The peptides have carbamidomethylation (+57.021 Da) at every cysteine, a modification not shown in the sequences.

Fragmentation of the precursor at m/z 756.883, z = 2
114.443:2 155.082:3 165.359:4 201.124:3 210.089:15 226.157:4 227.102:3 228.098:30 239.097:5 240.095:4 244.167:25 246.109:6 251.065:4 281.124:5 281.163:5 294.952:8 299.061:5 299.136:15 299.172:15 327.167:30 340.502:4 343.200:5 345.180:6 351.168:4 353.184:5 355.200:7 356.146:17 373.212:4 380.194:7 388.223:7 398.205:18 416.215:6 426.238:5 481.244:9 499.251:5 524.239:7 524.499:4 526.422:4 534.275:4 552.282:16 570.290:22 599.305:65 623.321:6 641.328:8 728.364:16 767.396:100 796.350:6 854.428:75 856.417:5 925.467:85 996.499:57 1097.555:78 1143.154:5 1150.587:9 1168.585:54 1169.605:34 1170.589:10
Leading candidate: GSTVATAASPAPEEPK
Certainty: confident
Formula: C64H105N17O25
Intensity explained: 78%
Measured neutral mass: 1511.751 Da
Order taken from the database: S2-T3, P10-A11, P12-E13, P15-K16
Peaks accounted for:
244.167: y2
373.212: y3
599.305: y5
767.396: y7
854.428: y8
925.467: y9
996.499: y10
1097.555: y11
1168.585: y12
728.364: y15(2+)
246.109: b3
345.180: b4
416.215: b5
226.157: y2-H2O
355.200: y3-H2O
1150.587: y12-H2O
228.098: b3-H2O
327.167: b4-H2O
398.205: b5-H2O
499.251: b6-H2O
570.290: b7-H2O
641.328: b8-H2O
388.223: a5
201.124: TV internal
227.102: PE internal
343.200: VATA internal
353.184: SPAP internal
356.146: PEE internal
524.239: PAPEE internal

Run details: The sample material stems from Homo sapiens. The fragments were produced by HCD.